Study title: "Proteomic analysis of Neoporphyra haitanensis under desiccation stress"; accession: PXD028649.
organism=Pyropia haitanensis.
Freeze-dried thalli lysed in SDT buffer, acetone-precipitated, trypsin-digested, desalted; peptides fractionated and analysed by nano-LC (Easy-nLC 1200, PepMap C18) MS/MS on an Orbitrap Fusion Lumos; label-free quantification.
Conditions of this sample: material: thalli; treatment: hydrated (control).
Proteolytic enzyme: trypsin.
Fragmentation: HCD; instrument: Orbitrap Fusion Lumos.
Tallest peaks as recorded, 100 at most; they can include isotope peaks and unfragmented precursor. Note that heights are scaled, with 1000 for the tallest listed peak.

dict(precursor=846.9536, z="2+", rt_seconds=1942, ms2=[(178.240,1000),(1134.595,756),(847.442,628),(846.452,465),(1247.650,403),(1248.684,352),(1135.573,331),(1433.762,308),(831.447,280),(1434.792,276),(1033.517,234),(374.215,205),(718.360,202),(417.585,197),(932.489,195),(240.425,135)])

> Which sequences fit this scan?
MKSVITTTISAADAAGR [confident]

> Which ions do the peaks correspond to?
374.215 -> y4, 718.360 -> y8, 831.447 -> y9, 932.489 -> y10, 1033.517 -> y11, 1134.595 -> y12, 1247.650 -> y13, 1433.762 -> y15

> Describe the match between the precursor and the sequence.
Calculation gives m/z 846.9511, hence an error of +3.0 ppm.

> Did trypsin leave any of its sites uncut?
1 in total, after K2.

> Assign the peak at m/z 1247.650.
At m/z 1247.650: y13, corresponding to the last 13 residues (ITTTISAADAAGR), charge 1+.

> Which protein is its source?
R-phycoerythrin alpha chain (cpeA, O20206, Pyropia yezoensis), residues 1 to 17; the same sequence is also encoded elsewhere (other genes: 1).